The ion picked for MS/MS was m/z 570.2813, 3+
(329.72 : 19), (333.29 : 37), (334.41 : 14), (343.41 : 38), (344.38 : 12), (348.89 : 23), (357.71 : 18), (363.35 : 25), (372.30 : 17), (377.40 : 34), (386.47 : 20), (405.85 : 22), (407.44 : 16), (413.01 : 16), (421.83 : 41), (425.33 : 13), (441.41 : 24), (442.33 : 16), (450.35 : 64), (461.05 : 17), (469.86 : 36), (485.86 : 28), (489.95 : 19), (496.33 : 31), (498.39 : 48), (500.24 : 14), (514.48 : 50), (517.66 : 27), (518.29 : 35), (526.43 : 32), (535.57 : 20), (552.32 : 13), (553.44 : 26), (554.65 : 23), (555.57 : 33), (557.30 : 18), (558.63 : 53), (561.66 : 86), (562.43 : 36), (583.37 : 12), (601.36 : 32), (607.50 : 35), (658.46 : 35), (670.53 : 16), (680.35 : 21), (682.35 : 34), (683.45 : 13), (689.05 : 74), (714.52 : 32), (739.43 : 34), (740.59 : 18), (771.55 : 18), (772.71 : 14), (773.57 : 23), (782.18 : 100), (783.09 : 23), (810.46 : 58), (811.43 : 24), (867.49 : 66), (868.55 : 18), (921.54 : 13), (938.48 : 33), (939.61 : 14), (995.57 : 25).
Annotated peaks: {"y2 +WK": 333.29, "y3 +Y": 496.33, "y5 +DA": 682.35, "y6 +Q": 810.46, "y6(2+)": 405.85, "y7 +Q": 938.48, "y7(2+)": 469.86, "y8(2+) +L": 526.43, "b4": 557.30, "b5 +T": 658.46, "b5(2+)": 329.72, "b6 +L": 771.55, "b6(2+)": 386.47, "b7(2+) +Q": 450.35, "b8(2+) +Q": 514.48, "b10(2+) +DA": 607.50, "b11(2+) +Y": 689.05, "b12(2+) +W": 782.18, "b7-18(2+)": 441.41, "y5 M+1": 683.45, "y6 M+1": 811.43, "y7 M+1": 939.61}
Proposed sequence: DRD[Carbamidomethyl]ITLQQDAYWK (prob. 0.25) or D[Carbamidomethyl]RDITLQQDAYWK (prob. 0.25) or [Carbamidomethyl]-DRDITLQQDAYWK (prob. 0.15)
The site of the modification is ambiguous.
Observed mass: 1707.822 Da

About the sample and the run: This one is from Mus musculus. Sample conditions: run type: fraction series; material: brain; extract: whole proteome, in-gel tryptic digest; fraction: 1. The peptides result from digestion with trypsin. Which instrument and fragmentation? LTQ Orbitrap and CID. Fragments were measured at unit resolution, so match them within 0.5 m/z.